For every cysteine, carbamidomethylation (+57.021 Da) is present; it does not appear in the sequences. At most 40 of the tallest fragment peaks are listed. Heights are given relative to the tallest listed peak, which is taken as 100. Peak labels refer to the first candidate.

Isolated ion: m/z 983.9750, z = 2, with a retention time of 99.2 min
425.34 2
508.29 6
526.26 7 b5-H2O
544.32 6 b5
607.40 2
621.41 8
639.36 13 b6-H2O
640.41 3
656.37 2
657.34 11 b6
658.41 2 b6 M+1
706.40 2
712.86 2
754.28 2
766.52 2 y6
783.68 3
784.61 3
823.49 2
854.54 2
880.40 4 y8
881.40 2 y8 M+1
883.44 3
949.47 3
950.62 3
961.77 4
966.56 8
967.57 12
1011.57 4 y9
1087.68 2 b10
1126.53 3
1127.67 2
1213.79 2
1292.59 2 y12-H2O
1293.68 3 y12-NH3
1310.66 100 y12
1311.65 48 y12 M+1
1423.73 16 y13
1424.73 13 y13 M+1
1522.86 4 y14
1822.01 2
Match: TTIEVLPSDMGGNYDNLK (firm)
Mods: none; Elemental formula: C84H135N21O31S; Monoisotopic mass: 1965.9354 Da; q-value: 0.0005; Taxon: Bacillus subtilis; Order not shown by the fragments: T1-E4, P7-D9, N13-K18

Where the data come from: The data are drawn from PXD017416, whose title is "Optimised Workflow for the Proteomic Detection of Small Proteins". Biological source: Bacillus subtilis subsp. subtilis str. 168. Sample conditions: strain: 168 trp+; material: cells; extract: trypsin digest; method: LTQ Orbitrap Elite, CID. Digestion protease: trypsin. The experiment used CID for fragmentation. Expect fragment mass errors of up to 0.5 m/z.